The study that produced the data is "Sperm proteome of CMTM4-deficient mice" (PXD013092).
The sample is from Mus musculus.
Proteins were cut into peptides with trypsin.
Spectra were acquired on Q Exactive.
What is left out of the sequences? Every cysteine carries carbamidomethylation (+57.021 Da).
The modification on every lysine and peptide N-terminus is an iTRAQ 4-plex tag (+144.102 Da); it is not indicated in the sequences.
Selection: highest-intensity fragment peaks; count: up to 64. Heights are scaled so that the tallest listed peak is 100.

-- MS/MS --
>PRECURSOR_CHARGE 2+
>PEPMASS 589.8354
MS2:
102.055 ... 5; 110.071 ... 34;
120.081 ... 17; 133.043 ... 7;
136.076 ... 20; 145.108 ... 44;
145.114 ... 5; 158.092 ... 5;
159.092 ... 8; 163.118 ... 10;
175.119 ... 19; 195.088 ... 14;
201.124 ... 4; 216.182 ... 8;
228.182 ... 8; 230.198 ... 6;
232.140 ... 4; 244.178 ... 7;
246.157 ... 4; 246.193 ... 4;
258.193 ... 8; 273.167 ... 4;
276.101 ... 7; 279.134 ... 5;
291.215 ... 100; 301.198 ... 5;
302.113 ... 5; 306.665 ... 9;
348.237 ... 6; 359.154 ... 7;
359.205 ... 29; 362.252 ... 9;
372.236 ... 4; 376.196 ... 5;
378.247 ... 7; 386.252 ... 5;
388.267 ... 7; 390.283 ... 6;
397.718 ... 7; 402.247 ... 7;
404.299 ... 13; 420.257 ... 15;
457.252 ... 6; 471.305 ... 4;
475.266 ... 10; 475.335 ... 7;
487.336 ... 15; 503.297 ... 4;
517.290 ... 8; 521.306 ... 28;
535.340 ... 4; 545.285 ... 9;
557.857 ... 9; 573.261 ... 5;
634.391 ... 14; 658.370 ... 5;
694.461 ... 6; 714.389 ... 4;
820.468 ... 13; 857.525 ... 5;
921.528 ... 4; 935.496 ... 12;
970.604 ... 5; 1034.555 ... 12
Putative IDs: {"VDWLTEK": "confident, 99%"}
Formula: C49[13C]6H87N11[15N]2O15
Calculated monoisotopic mass: 1177.6587 Da
Bond coverage: 6 of 6
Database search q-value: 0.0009
Ion assignments: E immonium (102.055) | intact tag (145.108) | W immonium (159.092) | a1 (216.182) | b1 (244.178) | y1 (291.215) | b2 (359.205) | y2-H2O (402.247) | y2 (420.257) | y3-H2O (503.297) | a3 (517.290) | y3 (521.306) | b3 (545.285) | y4 (634.391) | b4 (658.370) | y5 (820.468) | y6 (935.496)